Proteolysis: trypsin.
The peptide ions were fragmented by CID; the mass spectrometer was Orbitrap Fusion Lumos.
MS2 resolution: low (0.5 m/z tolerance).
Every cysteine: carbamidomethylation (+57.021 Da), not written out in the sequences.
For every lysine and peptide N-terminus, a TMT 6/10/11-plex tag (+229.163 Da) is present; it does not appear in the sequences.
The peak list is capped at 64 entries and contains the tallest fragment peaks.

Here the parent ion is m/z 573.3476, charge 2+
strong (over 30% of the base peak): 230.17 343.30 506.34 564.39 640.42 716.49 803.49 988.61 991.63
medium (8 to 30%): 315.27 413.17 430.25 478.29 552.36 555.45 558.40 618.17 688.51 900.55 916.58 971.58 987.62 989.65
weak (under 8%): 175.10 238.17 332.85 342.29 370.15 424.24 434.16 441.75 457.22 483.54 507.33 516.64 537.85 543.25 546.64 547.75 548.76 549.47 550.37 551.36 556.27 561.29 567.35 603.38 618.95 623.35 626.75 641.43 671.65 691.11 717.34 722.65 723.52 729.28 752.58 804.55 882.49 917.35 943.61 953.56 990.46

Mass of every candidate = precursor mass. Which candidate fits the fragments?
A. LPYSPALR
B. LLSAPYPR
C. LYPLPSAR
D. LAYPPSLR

Choice C (LYPLPSAR).

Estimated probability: 0.99
Peak labels:
175.10 → y1
315.27 → a1
343.30 → b1
413.17 → y4-17
430.25 → y4
478.29 → a2
506.34 → b2
507.33 → b2 13C
543.25 → y5
564.39 → parent-18^2
603.38 → b3
623.35 → y6-17
640.42 → y6
641.43 → y6 13C
688.51 → a4
716.49 → b4
717.34 → b4 13C
803.49 → y7
804.55 → y7 13C
882.49 → b6-18
900.55 → b6
943.61 → a7
953.56 → b7-18
971.58 → b7